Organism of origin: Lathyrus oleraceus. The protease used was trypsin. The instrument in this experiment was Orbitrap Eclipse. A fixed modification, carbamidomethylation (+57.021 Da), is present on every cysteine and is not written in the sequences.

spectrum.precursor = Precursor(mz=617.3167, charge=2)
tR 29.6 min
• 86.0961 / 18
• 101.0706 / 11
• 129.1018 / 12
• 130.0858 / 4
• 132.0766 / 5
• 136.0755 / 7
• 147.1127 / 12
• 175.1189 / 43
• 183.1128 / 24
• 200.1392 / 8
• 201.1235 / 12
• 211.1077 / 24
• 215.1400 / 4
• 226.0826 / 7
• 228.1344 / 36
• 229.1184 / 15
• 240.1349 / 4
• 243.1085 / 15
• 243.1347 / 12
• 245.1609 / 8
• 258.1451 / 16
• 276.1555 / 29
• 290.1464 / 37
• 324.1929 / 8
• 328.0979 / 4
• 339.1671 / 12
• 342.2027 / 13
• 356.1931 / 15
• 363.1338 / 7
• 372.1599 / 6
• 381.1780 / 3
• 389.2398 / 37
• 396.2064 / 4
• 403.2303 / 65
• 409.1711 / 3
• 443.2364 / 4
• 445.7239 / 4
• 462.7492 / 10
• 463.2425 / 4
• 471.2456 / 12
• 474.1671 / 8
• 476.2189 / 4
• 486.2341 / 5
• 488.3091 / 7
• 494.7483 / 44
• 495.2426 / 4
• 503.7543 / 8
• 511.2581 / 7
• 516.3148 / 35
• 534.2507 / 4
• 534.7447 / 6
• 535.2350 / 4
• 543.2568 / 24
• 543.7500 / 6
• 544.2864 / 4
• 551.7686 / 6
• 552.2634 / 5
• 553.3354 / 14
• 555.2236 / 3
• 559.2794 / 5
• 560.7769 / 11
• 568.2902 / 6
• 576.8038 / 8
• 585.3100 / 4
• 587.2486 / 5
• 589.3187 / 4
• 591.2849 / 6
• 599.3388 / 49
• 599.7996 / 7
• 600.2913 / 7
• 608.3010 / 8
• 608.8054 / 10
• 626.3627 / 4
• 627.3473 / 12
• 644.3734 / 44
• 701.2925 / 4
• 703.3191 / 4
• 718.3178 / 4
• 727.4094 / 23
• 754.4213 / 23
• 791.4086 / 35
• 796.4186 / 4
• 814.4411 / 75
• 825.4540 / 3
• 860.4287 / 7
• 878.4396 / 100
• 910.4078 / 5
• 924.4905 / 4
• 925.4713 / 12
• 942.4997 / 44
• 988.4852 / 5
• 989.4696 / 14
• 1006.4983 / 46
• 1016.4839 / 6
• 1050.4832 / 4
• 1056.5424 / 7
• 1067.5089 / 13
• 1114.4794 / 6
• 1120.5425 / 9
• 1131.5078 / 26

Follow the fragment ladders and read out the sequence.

With m/z 617.3167 and charge 2+, the precursor has a neutral mass of 1232.619 Da.

For the y series, read from the C-terminus and start from water plus a proton (19.018):
y1 175.1189: +156.1011 = R
y2 290.1464: +115.0275 = D
y3 403.2303: +113.0839 = L/I
y4 516.3148: +113.0845 = L/I
y5 644.3734: +128.0586 = Q
y6 791.4086: +147.0352 = M(+15.99)
y7 878.4396: +87.0310 = S
y8 1006.4983: +128.0587 = Q
y9 1120.5425: +114.0442 = N
The gap from the last y ion to the whole peptide (MH+) is 113.08, which corresponds to L/I

b ions read from the N-terminal end; the starting point is a proton (1.007):
b2 228.1344: +227.1271 = a gap that fits A + R, or L/I + N, or Q + V (order open)
b3 356.1931: +128.0587 = Q
b? 718.3178: +362.1247 = a gap, not read here

Sequence matched: LNQSM[+15.9949]QILDR (theoretical mass 1232.618 Da). The steps do not tell L from I, so the letters chosen there are not shown by the ladders.

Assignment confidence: 99%
Ion assignments: 86.0961 immonium L/I; 101.0706 immonium Q; 175.1189 y1; 200.1392 a2; 201.1235 int LD-CO; 211.1077 b2-NH3; 228.1344 b2; 229.1184 int LD; 243.1085 int NQ; 290.1464 y2; 339.1671 b3-NH3; 342.2027 int ILD; 356.1931 b3; 363.1338 int QSM[+15.9949]; 396.2064 y6^2+; 403.2303 y3; 476.2189 int SM[+15.9949]QI; 494.7483 y8-H2O^2+; 495.2426 y8-NH3^2+; 503.7543 y8^2+; 516.3148 y4; 551.7686 y9-H2O^2+; 552.2634 y9-NH3^2+; 560.7769 y9^2+; 608.8054 precursor-NH3^2+; 626.3627 y5-H2O; 627.3473 y5-NH3; 644.3734 y5; 701.2925 b6-NH3; 718.3178 b6; 727.4094 y6-CH4SO; 791.4086 y6; 814.4411 y7-CH4SO; 860.4287 y7-H2O; 878.4396 y7; 942.4997 y8-CH4SO; 988.4852 y8-H2O; 989.4696 y8-NH3; 1006.4983 y8; 1056.5424 y9-CH4SO; 1120.5425 y9